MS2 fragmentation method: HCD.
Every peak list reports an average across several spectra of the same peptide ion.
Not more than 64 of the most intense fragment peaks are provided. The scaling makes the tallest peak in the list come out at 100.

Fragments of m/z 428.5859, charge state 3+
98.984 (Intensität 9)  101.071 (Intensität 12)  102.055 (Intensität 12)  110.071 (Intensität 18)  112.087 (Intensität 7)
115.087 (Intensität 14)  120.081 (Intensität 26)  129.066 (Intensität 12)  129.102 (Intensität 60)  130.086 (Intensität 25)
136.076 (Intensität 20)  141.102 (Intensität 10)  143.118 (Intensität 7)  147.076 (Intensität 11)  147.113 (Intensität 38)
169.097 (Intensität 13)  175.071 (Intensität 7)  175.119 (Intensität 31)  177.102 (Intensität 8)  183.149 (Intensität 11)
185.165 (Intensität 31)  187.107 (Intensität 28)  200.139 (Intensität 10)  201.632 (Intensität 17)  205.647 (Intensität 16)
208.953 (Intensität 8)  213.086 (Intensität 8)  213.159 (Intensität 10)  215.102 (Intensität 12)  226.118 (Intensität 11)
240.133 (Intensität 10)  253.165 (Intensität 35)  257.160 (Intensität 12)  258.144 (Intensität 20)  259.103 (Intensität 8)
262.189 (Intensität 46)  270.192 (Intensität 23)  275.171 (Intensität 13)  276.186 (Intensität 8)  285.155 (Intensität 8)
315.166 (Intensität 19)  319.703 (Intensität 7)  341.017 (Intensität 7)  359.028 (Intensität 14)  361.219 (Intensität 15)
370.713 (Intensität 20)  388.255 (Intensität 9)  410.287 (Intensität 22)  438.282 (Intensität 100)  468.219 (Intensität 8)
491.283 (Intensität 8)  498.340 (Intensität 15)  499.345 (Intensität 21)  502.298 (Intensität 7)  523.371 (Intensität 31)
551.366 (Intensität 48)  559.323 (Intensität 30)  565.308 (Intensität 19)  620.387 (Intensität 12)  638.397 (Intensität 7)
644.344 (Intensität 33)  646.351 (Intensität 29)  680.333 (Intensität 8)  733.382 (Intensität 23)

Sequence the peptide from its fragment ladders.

Given a precursor m/z of 428.5859 and a charge of 3+, the neutral mass equals 1282.736 Da.

Start at 19.018 (water plus a proton) and follow the y series from the C-terminus:
y1 147.113: +128.095 = K
y2 275.171: +128.058 = Q
y3 388.255: +113.084 = L/I
y4 502.298: +114.043 = N
y5 559.323: +57.025 = G
y6 646.351: +87.028 = S
y7 733.382: +87.031 = S
The last y ion falls 550.36 short of MH+, which corresponds to a stretch of undetermined residues

b ions: N-terminus first, starting mass one proton (1.007):
b2 270.192: +269.185 = possibly L/I + R
b4 438.282: +168.090 = possibly A + P
b5 551.366: +113.084 = L/I
b6 638.397: +87.031 = S

So far the sequence reads <gap 269.185><gap 168.090>LSSGNLQK, with masses in place of the unread parts. Leu and Ile weigh the same, so both are written L.

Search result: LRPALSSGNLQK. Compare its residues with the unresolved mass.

269.185 Da is LR, whose residues add up to 269.185.
168.090 Da is PA, whose residues add up to 168.090.
Whole peptide: calculated 1282.736 Da, measured 1282.736.

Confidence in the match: 0.99
Annotation:
b_4 438.28
y_1-H2O 129.10
b_5 551.37
y_1 147.11
b_2-NH3 253.17
b_3-H2O++ 175.12
a_5 523.37
y_5 559.32
y_6 646.35
y_1-NH3 130.09
b_2 270.19
y_7 733.38
a_4 410.29
y_2-NH3 258.14
y_6-NH3++ 315.17
internal PA 169.10
y_2 275.17
b_6-H2O 620.39
y_2-H2O 257.16
immonium Q 101.07
internal SS-CO 147.08
internal PA-CO 141.10
y_3 388.26
internal SGN 259.10
internal GNL 285.16
b_5++ 276.19
y_4 502.30
b_6++ 319.70
b_6 638.40
immonium R-NH3 112.09
internal SS 175.07